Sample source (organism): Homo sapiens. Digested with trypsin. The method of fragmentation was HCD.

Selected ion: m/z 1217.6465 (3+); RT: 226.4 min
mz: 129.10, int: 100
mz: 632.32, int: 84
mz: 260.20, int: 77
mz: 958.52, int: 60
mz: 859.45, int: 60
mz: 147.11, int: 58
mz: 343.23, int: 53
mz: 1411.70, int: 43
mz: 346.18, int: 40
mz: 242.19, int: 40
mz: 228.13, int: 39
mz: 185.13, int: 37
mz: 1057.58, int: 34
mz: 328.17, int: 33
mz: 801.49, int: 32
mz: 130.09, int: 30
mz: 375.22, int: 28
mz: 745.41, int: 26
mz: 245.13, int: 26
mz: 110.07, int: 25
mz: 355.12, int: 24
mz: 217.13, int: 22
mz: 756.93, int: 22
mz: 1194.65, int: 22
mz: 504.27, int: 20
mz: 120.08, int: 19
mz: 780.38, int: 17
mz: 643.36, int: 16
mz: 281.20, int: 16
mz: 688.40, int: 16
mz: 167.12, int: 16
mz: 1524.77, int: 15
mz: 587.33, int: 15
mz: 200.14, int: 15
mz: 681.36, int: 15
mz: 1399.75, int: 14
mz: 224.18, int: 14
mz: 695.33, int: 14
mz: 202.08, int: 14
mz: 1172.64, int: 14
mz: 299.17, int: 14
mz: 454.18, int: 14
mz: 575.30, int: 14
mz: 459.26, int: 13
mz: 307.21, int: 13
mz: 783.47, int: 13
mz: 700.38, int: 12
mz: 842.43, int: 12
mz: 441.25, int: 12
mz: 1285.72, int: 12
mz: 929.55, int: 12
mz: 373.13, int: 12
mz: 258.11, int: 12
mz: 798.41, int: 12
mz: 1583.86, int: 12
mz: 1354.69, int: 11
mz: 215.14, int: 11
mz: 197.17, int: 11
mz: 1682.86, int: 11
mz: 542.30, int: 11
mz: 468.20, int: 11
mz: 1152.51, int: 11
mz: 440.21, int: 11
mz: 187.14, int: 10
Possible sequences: {"KLTPFTIQENLNLALNSASAIGC[Carbamidomethyl]HVVNIGAEDLK": 0.99}
Calculated mass: 3649.9138 Da
Matched intensity: 89%
Protein match: Plastin-2 (LCP1, P13796)
Residues: 184-217
Assigned peaks: 147.11 -> y1 | 260.20 -> y2 | 375.22 -> y3 | 504.27 -> y4 | 575.30 -> y5 | 632.32 -> y6 | 745.41 -> y7 | 859.45 -> y8 | 958.52 -> y9 | 1057.58 -> y10 | 1194.65 -> y11 | 1354.69 -> y12 | 1411.70 -> y13 | 1524.77 -> y14 | 798.41 -> y15++ | 1682.86 -> y16 | 242.19 -> b2 | 343.23 -> b3 | 688.40 -> b6 | 801.49 -> b7 | 929.55 -> b8 | 1172.64 -> b10 | 1285.72 -> b11 | 643.36 -> b11++ | 1399.75 -> b12 | 700.38 -> b12++ | 756.93 -> b13++ | 1583.86 -> b14 | 129.10 -> y1-H2O | 130.09 -> y1-NH3 | 842.43 -> y8-NH3 | 224.18 -> b2-H2O | 783.47 -> b7-H2O | 185.13 -> LA internal | 187.14 -> LT-CO internal | 200.14 -> NL-CO internal | 202.08 -> NS internal | 215.14 -> LT internal | 217.13 -> PF-CO internal | 228.13 -> NL internal | 245.13 -> PF internal | 258.11 -> QE internal | 299.17 -> NLA internal | 328.17 -> TPF-H2O internal | 346.18 -> TPF internal | 355.12 -> GC[Carbamidomethyl]H internal | 373.13 -> GAED internal | 459.26 -> LTPF internal | 468.20 -> IGC[Carbamidomethyl]H internal | 110.07 -> imm H | 120.08 -> imm F